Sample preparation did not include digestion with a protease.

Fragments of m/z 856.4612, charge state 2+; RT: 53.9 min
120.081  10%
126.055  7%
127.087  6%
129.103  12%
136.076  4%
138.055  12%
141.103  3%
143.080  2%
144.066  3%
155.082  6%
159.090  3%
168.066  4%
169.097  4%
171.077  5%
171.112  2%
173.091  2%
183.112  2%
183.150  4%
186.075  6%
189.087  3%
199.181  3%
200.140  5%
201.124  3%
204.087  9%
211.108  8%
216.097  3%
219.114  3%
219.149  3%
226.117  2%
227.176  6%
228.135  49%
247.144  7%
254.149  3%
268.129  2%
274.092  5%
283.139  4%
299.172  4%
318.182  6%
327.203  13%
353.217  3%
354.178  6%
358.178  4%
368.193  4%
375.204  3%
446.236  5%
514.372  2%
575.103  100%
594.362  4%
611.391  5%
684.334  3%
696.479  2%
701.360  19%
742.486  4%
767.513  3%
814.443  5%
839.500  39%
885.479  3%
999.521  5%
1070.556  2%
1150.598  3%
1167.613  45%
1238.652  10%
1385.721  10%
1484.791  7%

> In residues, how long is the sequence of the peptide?
A total of 17 residues.

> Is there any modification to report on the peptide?
None to report.

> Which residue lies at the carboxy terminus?
Alanine, written A.

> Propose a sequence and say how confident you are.
#1 VQVFAPANALPARSEAA, 99%

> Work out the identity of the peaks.
120.081: F immonium
143.080: y2-H2O
200.140: a2
211.108: b2-NH3
228.135: b2
283.139: int PAN
299.172: int NAL
318.182: int VFA
327.203: b3
353.217: int ALPA
354.178: int APAN
375.204: int QVF
684.334: y7-NH3
701.360: y7
814.443: y8
885.479: y9
999.521: y10
1070.556: y11
1167.613: y12
1238.652: y13
1385.721: y14
1484.791: y15